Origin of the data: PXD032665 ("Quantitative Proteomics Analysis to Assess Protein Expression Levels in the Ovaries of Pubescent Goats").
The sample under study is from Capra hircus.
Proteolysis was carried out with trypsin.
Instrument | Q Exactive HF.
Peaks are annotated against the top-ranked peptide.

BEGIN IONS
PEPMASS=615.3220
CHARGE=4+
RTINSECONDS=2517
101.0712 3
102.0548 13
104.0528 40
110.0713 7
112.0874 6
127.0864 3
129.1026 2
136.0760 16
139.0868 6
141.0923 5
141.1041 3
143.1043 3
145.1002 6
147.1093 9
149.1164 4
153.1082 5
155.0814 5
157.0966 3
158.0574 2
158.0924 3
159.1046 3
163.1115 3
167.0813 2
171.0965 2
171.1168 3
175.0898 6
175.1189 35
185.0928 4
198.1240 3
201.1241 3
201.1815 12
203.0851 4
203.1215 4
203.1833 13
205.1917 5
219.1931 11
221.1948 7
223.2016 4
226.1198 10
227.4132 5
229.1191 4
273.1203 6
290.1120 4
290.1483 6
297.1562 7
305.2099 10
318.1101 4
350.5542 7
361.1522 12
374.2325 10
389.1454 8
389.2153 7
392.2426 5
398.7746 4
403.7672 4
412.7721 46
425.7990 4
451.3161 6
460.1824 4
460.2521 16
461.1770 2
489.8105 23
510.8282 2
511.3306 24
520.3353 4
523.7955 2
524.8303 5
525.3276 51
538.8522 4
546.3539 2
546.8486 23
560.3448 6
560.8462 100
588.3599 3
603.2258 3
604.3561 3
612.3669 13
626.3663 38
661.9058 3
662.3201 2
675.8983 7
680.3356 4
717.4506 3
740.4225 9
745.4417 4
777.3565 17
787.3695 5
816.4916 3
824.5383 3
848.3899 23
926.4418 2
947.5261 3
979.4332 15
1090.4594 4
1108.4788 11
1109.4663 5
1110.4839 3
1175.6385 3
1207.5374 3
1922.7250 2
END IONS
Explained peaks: immonium E 102.0548, immonium M 104.0528, immonium R-NH3 112.0874, internal PG-CO 127.0864, immonium Y 136.0760, internal PG 155.0814, y1-NH3 158.0924, internal AM-CO 175.0898, y1 175.1189, internal VE-CO 201.1241, internal AM 203.0851, internal PGA 226.1198, internal VE 229.1191, y2-NH3 273.1203, y2 290.1483, internal PGAA 297.1562, whole tag 305.2099, internal D(-h2o)GY 318.1101, internal AD(-h2o)GY 389.1454, y3 389.2153, b1 392.2426, b2-H2O 2+ 403.7672, b2 2+ 412.7721, y4 460.2521, b4 2+ 489.8105, b5 2+ 525.3276, b6 2+ 560.8462, b7 2+ 626.3663, y6-H2O 662.3201, b8 2+ 675.8983, y6 680.3356, b9 2+ 740.4225, y7 777.3565, b2 824.5383, y8 848.3899, y9 979.4332, y10-H2O 1090.4594, y10 1108.4788, y11 1207.5374
Candidate: (itraq8)-SK(itraq8)PGAAMVEMAD(-h2o)GYAVDR
P(correct): 90%
Theoretical neutral mass: 2457.2606 Da; Mass error: -0.7 ppm; Explained intensity: 64%; Backbone bonds with an ion: 15 of 17; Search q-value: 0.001; Observed mass: 2457.259 Da